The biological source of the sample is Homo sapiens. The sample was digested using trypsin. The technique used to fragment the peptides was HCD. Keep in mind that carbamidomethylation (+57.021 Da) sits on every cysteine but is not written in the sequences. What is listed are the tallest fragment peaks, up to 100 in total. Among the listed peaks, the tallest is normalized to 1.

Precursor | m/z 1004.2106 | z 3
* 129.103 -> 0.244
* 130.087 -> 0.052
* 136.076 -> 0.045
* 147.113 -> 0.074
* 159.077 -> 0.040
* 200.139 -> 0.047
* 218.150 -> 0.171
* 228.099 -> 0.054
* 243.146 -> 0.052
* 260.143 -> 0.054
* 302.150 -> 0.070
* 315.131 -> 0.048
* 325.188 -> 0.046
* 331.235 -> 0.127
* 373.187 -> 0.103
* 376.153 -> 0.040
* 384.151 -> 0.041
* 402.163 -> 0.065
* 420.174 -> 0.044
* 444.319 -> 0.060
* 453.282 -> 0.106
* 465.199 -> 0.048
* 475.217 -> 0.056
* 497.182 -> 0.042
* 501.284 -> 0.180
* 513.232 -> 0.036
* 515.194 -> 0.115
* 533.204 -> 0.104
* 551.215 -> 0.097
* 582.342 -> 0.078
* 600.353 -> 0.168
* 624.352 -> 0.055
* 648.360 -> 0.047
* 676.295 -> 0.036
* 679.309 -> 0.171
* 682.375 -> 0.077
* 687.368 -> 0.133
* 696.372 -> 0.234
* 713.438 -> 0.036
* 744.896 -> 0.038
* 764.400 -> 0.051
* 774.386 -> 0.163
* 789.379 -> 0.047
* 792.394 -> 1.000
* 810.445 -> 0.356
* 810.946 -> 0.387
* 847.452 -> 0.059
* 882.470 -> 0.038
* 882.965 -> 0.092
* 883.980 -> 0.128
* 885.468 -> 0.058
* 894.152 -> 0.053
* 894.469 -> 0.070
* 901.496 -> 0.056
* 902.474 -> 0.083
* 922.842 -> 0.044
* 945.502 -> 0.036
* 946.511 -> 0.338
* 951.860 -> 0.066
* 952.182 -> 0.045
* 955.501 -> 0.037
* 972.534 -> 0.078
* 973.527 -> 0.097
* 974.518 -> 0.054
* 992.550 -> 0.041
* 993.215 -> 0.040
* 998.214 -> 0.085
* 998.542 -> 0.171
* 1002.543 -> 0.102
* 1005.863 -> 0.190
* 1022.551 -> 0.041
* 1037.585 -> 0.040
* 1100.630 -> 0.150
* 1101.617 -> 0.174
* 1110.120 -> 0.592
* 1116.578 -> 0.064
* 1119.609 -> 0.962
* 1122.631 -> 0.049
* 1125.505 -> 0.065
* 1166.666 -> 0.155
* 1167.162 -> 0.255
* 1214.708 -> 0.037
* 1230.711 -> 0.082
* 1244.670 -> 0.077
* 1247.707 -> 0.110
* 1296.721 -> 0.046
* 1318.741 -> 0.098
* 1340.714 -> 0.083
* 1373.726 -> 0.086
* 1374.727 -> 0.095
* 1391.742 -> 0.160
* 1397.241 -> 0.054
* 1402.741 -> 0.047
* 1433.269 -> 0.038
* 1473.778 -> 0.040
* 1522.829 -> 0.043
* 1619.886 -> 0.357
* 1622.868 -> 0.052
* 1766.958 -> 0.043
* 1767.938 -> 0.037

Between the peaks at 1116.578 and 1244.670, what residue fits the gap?
Measured gap 128.092 versus residue mass 128.095: a match to lysine (K).

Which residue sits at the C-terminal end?
Lysine [K].

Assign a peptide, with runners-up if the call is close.
ASSSSMKIPLNKFPGFAKPGTEQYLLAK (prob. 99%)

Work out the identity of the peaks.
[(147.11, "y1"), (218.15, "y2"), (331.24, "y3"), (444.32, "y4"), (1022.55, "y9"), (1119.61, "y10"), (1247.71, "y11"), (624.35, "y11^2"), (1318.74, "y12"), (1522.83, "y14"), (1619.89, "y15"), (810.45, "y15^2"), (1766.96, "y16"), (883.98, "y16^2"), (1110.12, "y20^2"), (1166.67, "y21^2"), (1230.71, "y22^2"), (159.08, "b2"), (420.17, "b5"), (551.22, "b6"), (679.31, "b7"), (792.39, "b8"), (1116.58, "b11"), (1244.67, "b12"), (1391.74, "b13"), (696.37, "b13^2"), (744.90, "b14^2"), (882.47, "b17^2"), (946.51, "b18^2"), (1397.24, "b26^2"), (129.10, "y1-18"), (130.09, "y1-17"), (200.14, "y2-18"), (847.45, "y7-17"), (228.10, "b3-18"), (315.13, "b4-18"), (402.16, "b5-18"), (533.20, "b6-18"), (774.39, "b8-18"), (1373.73, "b13-18"), (687.37, "b13-18^2"), (764.40, "b15-18^2"), (998.21, "prec-18^3"), (998.54, "prec-17^3"), (243.15, "internal NK"), (260.14, "internal MK"), (302.15, "internal FPG"), (325.19, "internal PLN"), (373.19, "internal PGFA"), (453.28, "internal PLNK"), (501.28, "internal PGFAK"), (513.23, "internal PGTEQ"), (600.35, "internal PLNKF"), (676.30, "internal PGTEQY"), (136.08, "imm Y"), (810.95, "y15^2+i"), (1167.16, "y21^2+i"), (1374.73, "b13-18+i")]

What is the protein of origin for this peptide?
Sorting nexin-9 (SNX9, Q9Y5X1), residues 196 to 223.

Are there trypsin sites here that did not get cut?
Yes, 2: after K7 and K12.

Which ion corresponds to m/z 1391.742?
m/z: 1391.742 | Ion: b13 | Description: the first 13 residues (ASSSSMKIPLNKF), charge 1+